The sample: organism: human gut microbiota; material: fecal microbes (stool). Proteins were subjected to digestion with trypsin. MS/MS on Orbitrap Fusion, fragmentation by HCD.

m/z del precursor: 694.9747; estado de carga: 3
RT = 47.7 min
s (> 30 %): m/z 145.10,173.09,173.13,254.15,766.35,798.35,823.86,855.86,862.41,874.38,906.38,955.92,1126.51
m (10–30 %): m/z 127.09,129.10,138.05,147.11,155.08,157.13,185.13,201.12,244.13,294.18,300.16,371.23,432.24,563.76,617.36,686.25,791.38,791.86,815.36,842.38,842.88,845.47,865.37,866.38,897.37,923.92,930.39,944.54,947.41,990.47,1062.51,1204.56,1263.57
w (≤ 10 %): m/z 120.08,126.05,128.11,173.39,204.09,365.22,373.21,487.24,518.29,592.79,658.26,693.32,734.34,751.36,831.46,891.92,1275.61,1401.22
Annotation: {"147.11": "y1 +K", "294.18": "y2 +F", "365.22": "y3 +A", "815.36": "y7", "930.39": "y8 +D", "1126.51": "y10 +PV", "563.76": "y10 2+", "1263.57": "y11 +H", "798.35": "y14 2+ +GQM(ox)", "855.86": "y15 2+ +D", "906.38": "y16 2+ +T", "955.92": "y17 2+ +V", "173.09": "b2 +AT", "373.21": "b4 +VT", "129.10": "y1-H2O", "751.36": "y7-CH4SO", "866.38": "y8-CH4SO", "1062.51": "y10-CH4SO", "766.35": "y14-CH4SO 2+", "823.86": "y15-CH4SO 2+", "874.38": "y16-CH4SO 2+", "897.37": "y16-H2O 2+", "923.92": "y17-CH4SO 2+", "947.41": "y17-NH3 2+", "155.08": "b2-H2O", "254.15": "b3-H2O", "990.47": "b10-CH4SO", "1204.56": "b12-CH4SO", "145.10": "a2", "173.13": "internal-TV-CO", "201.12": "internal-TV", "120.08": "imm F"}
Peptide candidates:
  ATVTDGQM(ox)HPVDSSEM(ox)AFK, confident, 99%
Calculated monoisotopic mass: 2081.9034 Da; Precursor mass error: -0.5 ppm; Cleavages seen: 11 of 18; Observed mass: 2081.902 Da; Stretches of unproven order: A1-T2, G6-M8, P10-V11, S13-M16